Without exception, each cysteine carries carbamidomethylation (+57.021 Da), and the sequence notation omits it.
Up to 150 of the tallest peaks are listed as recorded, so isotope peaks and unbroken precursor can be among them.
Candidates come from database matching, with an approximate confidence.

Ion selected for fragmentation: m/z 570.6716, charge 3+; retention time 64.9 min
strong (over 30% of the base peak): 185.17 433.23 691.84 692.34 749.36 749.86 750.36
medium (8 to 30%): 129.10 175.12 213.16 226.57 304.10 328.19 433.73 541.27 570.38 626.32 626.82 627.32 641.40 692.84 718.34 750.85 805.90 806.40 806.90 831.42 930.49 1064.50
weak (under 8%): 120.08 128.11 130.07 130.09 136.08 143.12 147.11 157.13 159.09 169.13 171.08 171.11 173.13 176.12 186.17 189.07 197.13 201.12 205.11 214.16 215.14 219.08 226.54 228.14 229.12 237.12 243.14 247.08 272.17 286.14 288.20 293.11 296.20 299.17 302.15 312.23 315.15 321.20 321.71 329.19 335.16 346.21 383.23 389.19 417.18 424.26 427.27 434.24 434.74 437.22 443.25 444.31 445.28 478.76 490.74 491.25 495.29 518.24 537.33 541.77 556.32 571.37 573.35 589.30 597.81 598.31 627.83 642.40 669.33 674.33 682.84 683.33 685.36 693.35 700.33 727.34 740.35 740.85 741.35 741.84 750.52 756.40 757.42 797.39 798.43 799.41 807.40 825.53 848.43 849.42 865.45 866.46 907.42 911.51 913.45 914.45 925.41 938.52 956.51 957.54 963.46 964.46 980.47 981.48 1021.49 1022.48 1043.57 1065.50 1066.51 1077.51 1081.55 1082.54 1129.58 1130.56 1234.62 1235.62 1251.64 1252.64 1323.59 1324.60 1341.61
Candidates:
1) VTKIEWQAIPVVQAK (0.90)
Mods: none; Chemical formula: C80H132N20O21; Calculated monoisotopic mass: 1708.9876 Da; Mass error: +3.1 ppm; Explained intensity: 8%; Backbone bonds with an ion: 8 of 14; Organism: Fervidobacterium pennivorans; Observed mass: 1708.993 Da; Order not shown by the fragments: V1-T2, K3-W6, P10-V11, Q13-A14
Ions assigned: 129.10 (y1-H2O); 130.09 (y1-NH3); 147.11 (y1); 159.09 (W immonium); 173.13 (a2); 201.12 (b2); 321.20 (y6^2); 321.71 (y6^2 iso1); 346.21 (y3); 443.25 (b7^2); 445.28 (y4); 478.76 (b8^2); 641.40 (y6); 642.40 (y6 iso1); 757.42 (b6); 825.53 (y8); 938.52 (b8-H2O); 956.51 (b8)
Looks chimeric with: VIDMGITDYEELRR (3+), giving 175.12 (y1); 213.16 (b2); 328.19 (b3); 444.31 (y3); 573.35 (y4); 865.45 (y6); 980.47 (y7); 1251.64 (y10)

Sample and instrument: Sample from Fervidobacterium pennivorans DSM 9078. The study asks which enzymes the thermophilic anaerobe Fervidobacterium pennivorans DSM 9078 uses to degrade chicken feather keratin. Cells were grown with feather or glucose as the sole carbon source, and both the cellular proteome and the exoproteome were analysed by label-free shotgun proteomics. Experimental condition: strain: DSM 9078; genome: CP003260. The sample was digested using trypsin. Run on Orbitrap Exploris 480.